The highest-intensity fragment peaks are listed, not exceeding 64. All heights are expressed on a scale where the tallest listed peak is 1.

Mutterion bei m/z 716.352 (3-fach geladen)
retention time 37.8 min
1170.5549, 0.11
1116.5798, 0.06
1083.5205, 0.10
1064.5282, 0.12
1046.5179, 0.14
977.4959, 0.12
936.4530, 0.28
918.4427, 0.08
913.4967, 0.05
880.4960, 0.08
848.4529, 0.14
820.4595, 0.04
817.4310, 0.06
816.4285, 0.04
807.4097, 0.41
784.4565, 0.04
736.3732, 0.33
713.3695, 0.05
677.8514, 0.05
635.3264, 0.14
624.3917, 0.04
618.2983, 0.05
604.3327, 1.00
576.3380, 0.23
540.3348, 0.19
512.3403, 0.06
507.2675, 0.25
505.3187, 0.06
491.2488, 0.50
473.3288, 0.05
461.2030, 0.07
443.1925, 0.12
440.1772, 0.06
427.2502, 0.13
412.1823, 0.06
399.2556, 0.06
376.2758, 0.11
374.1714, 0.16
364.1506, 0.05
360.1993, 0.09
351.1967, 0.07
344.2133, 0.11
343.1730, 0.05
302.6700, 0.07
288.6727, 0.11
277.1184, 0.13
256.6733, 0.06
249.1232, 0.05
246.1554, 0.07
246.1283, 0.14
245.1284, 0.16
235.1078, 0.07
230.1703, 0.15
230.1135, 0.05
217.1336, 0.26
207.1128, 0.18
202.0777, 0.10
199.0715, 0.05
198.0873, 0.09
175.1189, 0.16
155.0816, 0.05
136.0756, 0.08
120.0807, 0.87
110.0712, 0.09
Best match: [+229.1629]-NM[+15.9949]IPFESFEATQFNAR
Assignment confidence: firm
Modifications: a TMT 6/10/11-plex tag on the N-terminus and oxidation on M2; Calculated monoisotopic mass: 2146.0356 Da; Share of listed intensity explained: 79%; Backbone bonds with an ion: 14 of 15
Assigned peaks:
m/z 120.0807: F immonium
m/z 175.1189: y1
m/z 207.1128: int SF-CO
m/z 217.1336: int PF-CO
m/z 230.1135: int TQ
m/z 230.1703: tag ion
m/z 235.1078: int SF
m/z 245.1284: int PF
m/z 246.1554: y2
m/z 249.1232: int FE-CO
m/z 277.1184: int FE
m/z 343.1730: y3-NH3
m/z 344.2133: b1
m/z 360.1993: y3
m/z 364.1506: int FES
m/z 374.1714: int PFE
m/z 427.2502: b2-CH4SO
m/z 461.2030: int PFES
m/z 491.2488: b2
m/z 507.2675: y4
m/z 540.3348: b3-CH4SO
m/z 576.3380: a3
m/z 604.3327: b3
m/z 618.2983: y5-NH3
m/z 635.3264: y5
m/z 736.3732: y6
m/z 784.4565: b5-CH4SO
m/z 807.4097: y7
m/z 820.4595: a5
m/z 848.4529: b5
m/z 913.4967: b6-CH4SO
m/z 918.4427: y8-H2O
m/z 936.4530: y8
m/z 977.4959: b6
m/z 1046.5179: b7-H2O
m/z 1064.5282: b7
m/z 1083.5205: y9
m/z 1170.5549: y10

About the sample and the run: The material is from Chryseobacterium sp. P567. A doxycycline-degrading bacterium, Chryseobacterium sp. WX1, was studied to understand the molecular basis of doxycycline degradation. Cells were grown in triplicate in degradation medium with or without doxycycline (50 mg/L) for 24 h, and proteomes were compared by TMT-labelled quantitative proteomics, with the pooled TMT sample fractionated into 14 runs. Sample details: strain: WX1; material: cells; time: 24 h; medium: doxycycline degradation medium. Proteolysis was carried out with trypsin. Precursors were fragmented using HCD; instrument: Orbitrap Exploris 480.